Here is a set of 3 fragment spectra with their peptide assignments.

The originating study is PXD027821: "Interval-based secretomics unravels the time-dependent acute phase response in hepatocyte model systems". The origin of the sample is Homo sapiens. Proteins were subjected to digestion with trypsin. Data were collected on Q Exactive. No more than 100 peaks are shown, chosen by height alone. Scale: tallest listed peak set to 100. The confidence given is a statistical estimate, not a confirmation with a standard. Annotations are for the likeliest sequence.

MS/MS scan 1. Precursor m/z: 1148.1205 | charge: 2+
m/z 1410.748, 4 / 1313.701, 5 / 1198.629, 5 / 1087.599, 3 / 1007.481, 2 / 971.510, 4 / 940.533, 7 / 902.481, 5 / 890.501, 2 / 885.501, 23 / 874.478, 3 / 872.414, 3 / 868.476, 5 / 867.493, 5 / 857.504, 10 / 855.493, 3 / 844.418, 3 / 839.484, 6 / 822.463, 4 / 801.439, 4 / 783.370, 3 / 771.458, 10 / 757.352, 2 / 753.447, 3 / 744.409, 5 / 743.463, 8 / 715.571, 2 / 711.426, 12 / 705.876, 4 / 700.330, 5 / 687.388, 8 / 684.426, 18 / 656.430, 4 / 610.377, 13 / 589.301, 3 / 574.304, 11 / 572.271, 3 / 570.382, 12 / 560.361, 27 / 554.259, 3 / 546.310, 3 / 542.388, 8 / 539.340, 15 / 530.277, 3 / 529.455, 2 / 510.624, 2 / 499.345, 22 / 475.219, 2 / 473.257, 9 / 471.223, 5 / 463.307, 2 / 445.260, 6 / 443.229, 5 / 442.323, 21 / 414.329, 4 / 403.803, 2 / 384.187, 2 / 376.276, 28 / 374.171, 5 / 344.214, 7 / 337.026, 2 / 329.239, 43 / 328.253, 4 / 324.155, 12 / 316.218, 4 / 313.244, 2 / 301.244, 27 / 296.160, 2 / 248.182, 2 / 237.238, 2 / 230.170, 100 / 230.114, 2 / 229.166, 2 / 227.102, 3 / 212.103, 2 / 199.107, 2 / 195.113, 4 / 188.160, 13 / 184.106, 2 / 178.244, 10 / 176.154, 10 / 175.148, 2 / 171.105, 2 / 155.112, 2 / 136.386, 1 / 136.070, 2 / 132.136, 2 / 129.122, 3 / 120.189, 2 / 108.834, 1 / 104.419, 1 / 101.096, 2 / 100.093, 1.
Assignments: 376.276: y1 +K[TMT6plex] | 539.340: y2 +Y | 610.377: y3 +A | 711.426: y4 +T | 839.484: y5 +Q | 940.533: y6 +T | 1087.599: y7 +F | 1313.701: y9 +PE | 1410.748: y10 +P | 705.876: y10++ | 329.239: b1 +[TMT6plex]-V | 442.323: b2 +L | 499.345: b3 +G | 570.382: b4 +A | 684.426: b5 +N | 771.458: b6 +S | 885.501: b7 +N | 822.463: y5-NH3 | 1198.629: y8-H2O | 753.447: b6-H2O | 867.493: b7-H2O | 868.476: b7-NH3 | 301.244: a1 | 414.329: a2 | 542.388: a4 | 656.430: a5 | 743.463: a6 | 857.504: a7 | 195.113: internal PP | 199.107: internal PE-CO | 212.103: internal NP | 227.102: internal PE | 230.114: internal TQ | 324.155: internal PPE | 374.171: internal PEF | 471.223: internal PPEF | 475.219: internal PEFT | 572.271: internal PPEFT | 700.330: internal PPEFTQ | 230.170: intact tag
Suggested sequence: [TMT6plex]-VLGANSNPPEFTQTAYK[TMT6plex]
How sure: high, 99%
Elemental formula: C98[13C]8H165N23[15N]2O31
Calculated mass: 2294.2312 Da
Intensity explained: 69%
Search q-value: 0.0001

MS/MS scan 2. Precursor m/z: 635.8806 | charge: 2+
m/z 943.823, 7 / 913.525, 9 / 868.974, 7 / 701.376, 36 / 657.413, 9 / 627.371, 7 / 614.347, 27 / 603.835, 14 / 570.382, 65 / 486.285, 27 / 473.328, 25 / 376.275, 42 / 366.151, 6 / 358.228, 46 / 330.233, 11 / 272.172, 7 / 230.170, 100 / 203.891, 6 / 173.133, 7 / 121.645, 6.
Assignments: 376.275: y1 +K[TMT6plex] | 473.328: y2 +P | 570.382: y3 +P | 657.413: y4 +S | 913.525: y6 +QQ | 358.228: b1 +[TMT6plex]-Q | 486.285: b2 +Q | 614.347: b3 +Q | 701.376: b4 +S | 330.233: a1 | 627.371: p-NH3++ | 230.170: intact tag
Suggested sequence: [TMT6plex]-QQQSPPK[TMT6plex]
How sure: high, 99%
Elemental formula: C50[13C]8H97N13[15N]2O16
Calculated mass: 1269.7447 Da
Intensity explained: 87%
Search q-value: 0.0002

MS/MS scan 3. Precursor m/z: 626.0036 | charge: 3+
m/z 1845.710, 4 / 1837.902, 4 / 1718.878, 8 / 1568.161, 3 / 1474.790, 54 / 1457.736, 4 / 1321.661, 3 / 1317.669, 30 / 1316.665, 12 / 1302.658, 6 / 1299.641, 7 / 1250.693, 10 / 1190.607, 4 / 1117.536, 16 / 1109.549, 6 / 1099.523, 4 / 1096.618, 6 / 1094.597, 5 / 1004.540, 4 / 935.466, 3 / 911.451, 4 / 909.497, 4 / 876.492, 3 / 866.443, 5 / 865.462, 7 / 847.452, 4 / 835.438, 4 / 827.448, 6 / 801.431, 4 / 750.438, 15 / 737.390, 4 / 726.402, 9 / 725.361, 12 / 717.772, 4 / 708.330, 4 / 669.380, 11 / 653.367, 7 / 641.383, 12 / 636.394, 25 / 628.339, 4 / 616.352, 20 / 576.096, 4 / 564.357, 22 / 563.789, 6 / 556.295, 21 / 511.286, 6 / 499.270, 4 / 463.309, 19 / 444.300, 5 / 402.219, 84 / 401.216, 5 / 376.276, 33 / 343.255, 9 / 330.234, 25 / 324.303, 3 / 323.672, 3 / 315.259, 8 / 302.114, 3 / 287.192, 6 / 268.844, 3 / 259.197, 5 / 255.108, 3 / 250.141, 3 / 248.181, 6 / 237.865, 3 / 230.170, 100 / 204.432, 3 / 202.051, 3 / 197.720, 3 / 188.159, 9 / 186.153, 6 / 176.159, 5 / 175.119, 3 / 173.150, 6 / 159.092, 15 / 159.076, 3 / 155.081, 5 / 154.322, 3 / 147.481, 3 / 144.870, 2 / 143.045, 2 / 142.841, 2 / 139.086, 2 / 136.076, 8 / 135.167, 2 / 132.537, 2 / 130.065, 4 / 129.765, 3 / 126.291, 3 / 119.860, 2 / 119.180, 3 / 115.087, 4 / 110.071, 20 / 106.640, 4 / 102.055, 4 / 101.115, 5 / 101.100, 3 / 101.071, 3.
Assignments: 376.276: y1 +K[TMT6plex] | 463.309: y2 +S | 564.357: y3 +T | 750.438: y4 +W | 865.462: y5 +D | 511.286: y6++ +R | 1474.790: y11 | 287.192: b1 +[TMT6plex]-G | 402.219: b2 +D | 499.270: b3 +P | 556.295: b4 +G | 669.380: b5 +L | 726.402: b6 +G | 563.789: b9++ +ERD | 847.452: y5-H2O | 1004.540: y6-NH3 | 1190.607: y8-NH3 | 1109.549: b9-NH3 | 259.197: a1 | 641.383: a5 | 102.055: imm. E | 159.092: imm. W | 230.170: intact tag
Suggested sequence: [TMT6plex]-GDPGLGERDWTSK[TMT6plex]
How sure: high, 99%
Elemental formula: C76[13C]8H132N20[15N]2O26
Calculated mass: 1874.9892 Da
Intensity explained: 50%
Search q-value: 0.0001